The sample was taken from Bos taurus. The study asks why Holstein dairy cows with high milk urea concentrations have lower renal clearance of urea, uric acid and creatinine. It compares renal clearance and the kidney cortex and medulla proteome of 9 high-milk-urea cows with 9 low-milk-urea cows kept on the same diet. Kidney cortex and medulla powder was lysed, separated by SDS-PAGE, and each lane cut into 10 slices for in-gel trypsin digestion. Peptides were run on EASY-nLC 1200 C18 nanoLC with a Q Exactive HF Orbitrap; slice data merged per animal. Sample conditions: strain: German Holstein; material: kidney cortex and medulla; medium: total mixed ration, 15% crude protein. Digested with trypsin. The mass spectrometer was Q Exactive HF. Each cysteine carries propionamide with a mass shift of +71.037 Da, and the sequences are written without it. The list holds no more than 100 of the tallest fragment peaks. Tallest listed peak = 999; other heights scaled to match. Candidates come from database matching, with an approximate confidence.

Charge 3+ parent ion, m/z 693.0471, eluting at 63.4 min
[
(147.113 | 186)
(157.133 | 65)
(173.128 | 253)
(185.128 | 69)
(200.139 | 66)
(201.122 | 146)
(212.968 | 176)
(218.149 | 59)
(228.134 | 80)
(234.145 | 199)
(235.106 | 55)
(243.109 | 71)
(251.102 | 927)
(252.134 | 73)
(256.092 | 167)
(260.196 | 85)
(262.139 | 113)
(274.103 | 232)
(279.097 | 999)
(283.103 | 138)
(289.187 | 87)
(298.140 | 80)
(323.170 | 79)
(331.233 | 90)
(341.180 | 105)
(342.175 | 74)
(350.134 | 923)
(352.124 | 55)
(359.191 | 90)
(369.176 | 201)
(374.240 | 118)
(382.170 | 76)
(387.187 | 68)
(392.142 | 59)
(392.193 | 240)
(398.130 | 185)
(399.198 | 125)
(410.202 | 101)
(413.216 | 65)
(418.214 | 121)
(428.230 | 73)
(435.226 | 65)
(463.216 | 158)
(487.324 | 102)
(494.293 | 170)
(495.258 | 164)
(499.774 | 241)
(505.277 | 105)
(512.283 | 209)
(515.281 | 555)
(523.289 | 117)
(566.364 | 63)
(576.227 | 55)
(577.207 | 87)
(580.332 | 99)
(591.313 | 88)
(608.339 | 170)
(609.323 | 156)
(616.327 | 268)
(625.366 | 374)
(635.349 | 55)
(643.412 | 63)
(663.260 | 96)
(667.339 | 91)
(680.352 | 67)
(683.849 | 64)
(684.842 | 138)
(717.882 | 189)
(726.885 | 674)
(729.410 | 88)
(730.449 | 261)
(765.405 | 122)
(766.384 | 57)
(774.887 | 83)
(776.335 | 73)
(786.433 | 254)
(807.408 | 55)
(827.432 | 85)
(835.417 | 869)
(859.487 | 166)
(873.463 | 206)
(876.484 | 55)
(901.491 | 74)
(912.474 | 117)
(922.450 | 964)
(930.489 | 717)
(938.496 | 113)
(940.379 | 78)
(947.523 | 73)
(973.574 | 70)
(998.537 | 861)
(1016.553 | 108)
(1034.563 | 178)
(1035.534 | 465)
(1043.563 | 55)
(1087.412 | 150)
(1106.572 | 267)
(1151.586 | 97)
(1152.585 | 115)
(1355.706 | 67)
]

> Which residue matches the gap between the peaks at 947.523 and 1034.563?
The separation is 87.040, consistent with serine (S) at residue mass 87.032.

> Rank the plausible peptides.
IGNQVLPPGASLGSGLTPEAAK
Probability: 0.99
Alternatives: none close

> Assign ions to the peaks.
y1 147.113
y2 218.149
y3 289.187
y5 515.281
y6 616.327
y7 729.410
y8 786.433
y9 873.463
y10 930.489
y11 1043.563
y15 1355.706
y16^2 726.885
b4 413.216
b5 512.283
b6 625.366
b9 876.484
b10 947.523
b11 1034.563
y2-H2O 200.139
y2-NH3 201.122
y9-H2O^2 428.230
y10-H2O 912.474
y16-H2O^2 717.882
b5-NH3 495.258
b6-NH3 608.339
b11-H2O 1016.553
internal PPG 252.134
internal PEA 298.140
internal PPGA 323.170
internal NQV 342.175
internal SGLT 359.191
internal PEAA 369.176
internal GNQV 399.198
internal PPGAS 410.202
internal PPGASL 523.289
Probably co-isolated: DYALSPEDYALK [z=2] - y2 260.196, b2 279.097, y3 331.233, b3 350.134, b4 463.216, y4 494.293, y5 609.323, y7 835.417, y8 922.450, y9 1035.534, y10 1106.572